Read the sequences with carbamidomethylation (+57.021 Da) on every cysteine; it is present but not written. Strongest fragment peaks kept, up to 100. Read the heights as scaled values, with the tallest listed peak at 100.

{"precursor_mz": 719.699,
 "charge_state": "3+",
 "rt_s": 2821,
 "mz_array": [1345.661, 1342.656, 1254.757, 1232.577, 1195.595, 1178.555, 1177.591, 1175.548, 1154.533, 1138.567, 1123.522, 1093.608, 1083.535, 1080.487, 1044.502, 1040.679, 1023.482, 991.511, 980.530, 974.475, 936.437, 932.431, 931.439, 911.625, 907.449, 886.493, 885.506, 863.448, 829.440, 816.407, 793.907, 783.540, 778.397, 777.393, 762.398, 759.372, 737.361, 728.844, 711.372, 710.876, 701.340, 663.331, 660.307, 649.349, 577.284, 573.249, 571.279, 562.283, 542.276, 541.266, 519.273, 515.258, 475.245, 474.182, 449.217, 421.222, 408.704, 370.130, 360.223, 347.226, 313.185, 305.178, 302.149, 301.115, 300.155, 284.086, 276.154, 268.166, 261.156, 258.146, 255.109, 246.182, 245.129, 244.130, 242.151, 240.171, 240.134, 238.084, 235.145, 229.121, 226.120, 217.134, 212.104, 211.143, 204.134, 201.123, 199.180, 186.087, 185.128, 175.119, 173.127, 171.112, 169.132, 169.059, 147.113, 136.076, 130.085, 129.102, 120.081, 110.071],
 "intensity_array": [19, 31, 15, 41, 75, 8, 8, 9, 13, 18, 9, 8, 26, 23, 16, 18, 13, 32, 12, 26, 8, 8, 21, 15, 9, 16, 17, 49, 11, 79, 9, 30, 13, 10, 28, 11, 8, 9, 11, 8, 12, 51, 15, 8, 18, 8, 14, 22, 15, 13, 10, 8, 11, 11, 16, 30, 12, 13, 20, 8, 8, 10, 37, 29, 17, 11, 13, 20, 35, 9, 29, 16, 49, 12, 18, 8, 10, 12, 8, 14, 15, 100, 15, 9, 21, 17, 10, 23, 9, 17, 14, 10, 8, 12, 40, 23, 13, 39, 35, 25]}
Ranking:
* NR[+0.9840]DLAIQLGMLDPAEKDEK (0.98)
Theoretical neutral mass: 2156.0783 Da
Residues the ladder does not order: N1-L4, P13-E15, K16-D17
Fragment matches:
816.407 → y7
1232.577 → y11
147.113 → y1
129.102 → y1-H2O
302.149 → internal LGM
255.109 → b2-NH3
931.439 → y8
1345.661 → y12
300.155 → internal DLA
1044.502 → y9
571.279 → b5
276.154 → y2
130.085 → y1-NH3
370.130 → b3-NH3
408.704 → y7++
701.340 → y6-H2O
829.440 → y15++
711.372 → b13-NH3++
519.273 → y4
793.907 → y14++
258.146 → y2-H2O
728.844 → y13-NH3++
1175.548 → y10
710.876 → b13-H2O++
313.185 → internal AIQ
737.361 → y13++

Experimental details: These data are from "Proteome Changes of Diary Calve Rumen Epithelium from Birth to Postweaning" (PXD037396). The analysed material came from Bos taurus. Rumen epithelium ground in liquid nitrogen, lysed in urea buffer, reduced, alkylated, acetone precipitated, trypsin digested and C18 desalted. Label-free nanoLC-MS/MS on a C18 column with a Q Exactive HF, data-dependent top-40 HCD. Protease: trypsin. Peptides were fragmented with HCD and the spectra were recorded on Q Exactive HF.